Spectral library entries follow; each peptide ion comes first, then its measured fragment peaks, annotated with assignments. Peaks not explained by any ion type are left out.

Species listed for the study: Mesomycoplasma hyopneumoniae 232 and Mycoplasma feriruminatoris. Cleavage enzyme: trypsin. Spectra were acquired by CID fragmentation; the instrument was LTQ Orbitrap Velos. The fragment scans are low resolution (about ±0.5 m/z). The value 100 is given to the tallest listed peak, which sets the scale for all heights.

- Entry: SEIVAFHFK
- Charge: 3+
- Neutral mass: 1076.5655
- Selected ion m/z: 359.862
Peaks
189.09: I = 13 <a(2)>
217.11: I = 17 <b(2)>
294.23: I = 2 <y(2)>
325.31: I = 5 <y(5)^2>
330.16: I = 2 <b(3)>
374.86: I = 17 <y(6)^2>
431.45: I = 100 <y(7)^2>
486.98: I = 10 <y(8)-18^2>
495.96: I = 3 <y(8)^2>
578.34: I = 4 <y(4)>
579.31: I = 1 <y(4) iso1>
649.42: I = 22 <y(5)>
650.41: I = 6 <y(5) iso1>
748.46: I = 2 <y(6)>
Certainty: confident

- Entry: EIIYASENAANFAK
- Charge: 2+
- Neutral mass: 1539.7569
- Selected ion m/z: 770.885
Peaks
243.04: I = 6 <b(2)>
338.15: I = 7 <b(3)-18>
356.22: I = 9 <b(3)>
365.18: I = 7 <y(3)>
479.23: I = 19 <y(4)>
501.23: I = 11 <b(4)-18>
519.31: I = 7 <b(4)>
550.27: I = 18 <y(5)>
562.35: I = 5 <a(5)>
572.19: I = 15 <b(5)-18>
584.42: I = 9 <y(11)-18^2>
590.31: I = 8 <b(5)>
593.33: I = 12 <y(11)^2>
621.44: I = 12 <y(6)>
649.90: I = 23 <y(12)^2>
659.32: I = 7 <b(6)-18>
677.31: I = 6 <b(6)>
735.37: I = 39 <y(7)>
736.45: I = 11 <y(7) iso1>
846.42: I = 6 <y(8)-18>
864.50: I = 28 <y(8)>
865.48: I = 6 <y(8) iso1>
933.53: I = 6 <y(9)-18>
934.46: I = 10 <y(9)-17>
951.43: I = 100 <y(9)>
952.41: I = 18 <y(9) iso1>
973.41: I = 6 <b(9)-18>
991.47: I = 11 <b(9)>
1004.56: I = 7 <y(10)-18>
1005.55: I = 8 <y(10)-17>
1022.49: I = 73 <y(10)>
1023.45: I = 16 <y(10) iso1>
1062.44: I = 12 <b(10)>
1063.52: I = 6 <b(10) iso1>
1168.60: I = 8 <y(11)-17>
1176.59: I = 7 <b(11)>
1185.54: I = 49 <y(11)>
1186.55: I = 15 <y(11) iso1>
1298.68: I = 12 <y(12)>
1323.73: I = 7 <b(12)>
1394.67: I = 10 <b(13)>
1395.72: I = 6 <b(13) iso1>
Certainty: confident

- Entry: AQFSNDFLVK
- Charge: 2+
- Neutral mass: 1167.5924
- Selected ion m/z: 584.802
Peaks
182.99: I = 7 <b(2)-17>
200.01: I = 19 <b(2)>
246.10: I = 4 <y(2)>
347.23: I = 8 <b(3)>
485.32: I = 11 <y(8)^2>
488.32: I = 7 <y(4)-18>
506.29: I = 10 <y(4)>
507.29: I = 3 <y(4) iso1>
540.46: I = 10 <y(9)-18^2>
621.40: I = 3 <y(5)>
663.25: I = 5 <b(6)>
735.47: I = 9 <y(6)>
736.48: I = 3 <y(6) iso1>
822.42: I = 36 <y(7)>
823.42: I = 11 <y(7) iso1>
906.38: I = 10 <b(8)-17>
907.42: I = 5 <b(8)-17 iso1>
923.32: I = 4 <b(8)>
969.46: I = 100 <y(8)>
970.51: I = 39 <y(8) iso1>
1022.50: I = 6 <b(9)>
Certainty: confident

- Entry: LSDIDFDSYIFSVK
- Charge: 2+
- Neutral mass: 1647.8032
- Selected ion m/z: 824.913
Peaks
333.23: I = 16 <y(3)>
401.31: I = 32 <a(4)>
480.34: I = 29 <y(4)>
526.35: I = 12 <b(5)-18>
544.29: I = 24 <b(5)>
593.45: I = 24 <y(5)>
756.51: I = 29 <y(6)>
843.55: I = 34 <y(7)>
844.61: I = 14 <y(7) iso1>
958.57: I = 97 <y(8)>
959.57: I = 40 <y(8) iso1>
1105.65: I = 66 <y(9)>
1106.63: I = 31 <y(9) iso1>
1220.64: I = 100 <y(10)>
1221.63: I = 77 <y(10) iso1>
1333.80: I = 14 <y(11)>
1334.78: I = 15 <y(11) iso1>
Certainty: confident

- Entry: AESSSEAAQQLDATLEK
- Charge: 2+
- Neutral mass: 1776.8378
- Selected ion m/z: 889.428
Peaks
389.24: I = 11 <y(3)>
490.22: I = 24 <y(4)>
561.30: I = 28 <y(5)>
573.21: I = 10 <b(6)-18>
591.23: I = 8 <b(6)>
644.21: I = 13 <b(7)-18>
662.24: I = 14 <b(7)>
676.34: I = 65 <y(6)>
677.30: I = 11 <y(6) iso1>
715.29: I = 14 <b(8)-18>
733.24: I = 17 <b(8)>
771.29: I = 7 <y(7)-18>
789.43: I = 76 <y(7)>
790.43: I = 18 <y(7) iso1>
843.34: I = 14 <b(9)-18>
861.37: I = 8 <b(9)>
899.50: I = 14 <y(8)-18>
900.50: I = 22 <y(8)-17>
901.48: I = 12 <y(8)-17 iso1>
917.45: I = 69 <y(8)>
918.51: I = 16 <y(8) iso1>
971.50: I = 7 <b(10)-18>
989.40: I = 15 <b(10)>
1027.54: I = 16 <y(9)-18>
1028.52: I = 42 <y(9)-17>
1029.56: I = 12 <y(9)-17 iso1>
1045.54: I = 95 <y(9)>
1046.53: I = 25 <y(9) iso1>
1084.48: I = 7 <b(11)-18>
1099.56: I = 9 <y(10)-17>
1102.53: I = 23 <b(11)>
1103.52: I = 8 <b(11) iso1>
1116.56: I = 100 <y(10)>
1117.57: I = 33 <y(10) iso1>
1170.58: I = 8 <y(11)-17>
1187.60: I = 75 <y(11)>
1188.60: I = 26 <y(11) iso1>
1217.51: I = 13 <b(12)>
1288.57: I = 12 <b(13)>
1316.70: I = 22 <y(12)>
1317.63: I = 9 <y(12) iso1>
1371.51: I = 7 <b(14)-18>
1389.70: I = 13 <b(14)>
1390.73: I = 9 <b(14) iso1>
1403.68: I = 11 <y(13)>
1631.67: I = 10 <b(16)>
1632.84: I = 7 <b(16) iso1>
Certainty: confident

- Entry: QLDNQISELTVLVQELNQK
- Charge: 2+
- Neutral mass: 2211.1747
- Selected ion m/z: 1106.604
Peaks
389.16: I = 7 <y(3)>
582.34: I = 29 <b(5)-17>
631.35: I = 14 <y(5)>
694.34: I = 7 <b(6)-18>
695.38: I = 21 <b(6)-17>
742.46: I = 11 <y(6)-17>
759.49: I = 16 <y(6)>
782.39: I = 10 <b(7)-17>
858.49: I = 50 <y(7)>
971.63: I = 100 <y(8)>
1023.62: I = 13 <b(9)-18>
1070.55: I = 43 <y(9)>
1171.80: I = 57 <y(10)>
1172.77: I = 7 <y(10) iso1>
1223.81: I = 14 <b(11)-18>
1284.80: I = 24 <y(11)>
1285.84: I = 10 <y(11) iso1>
1336.81: I = 22 <b(12)-18>
1354.79: I = 13 <b(12)>
1453.88: I = 9 <b(13)>
1482.89: I = 7 <y(13)-18>
1500.91: I = 40 <y(13)>
1501.87: I = 13 <y(13) iso1>
1563.94: I = 8 <b(14)-18>
Certainty: probable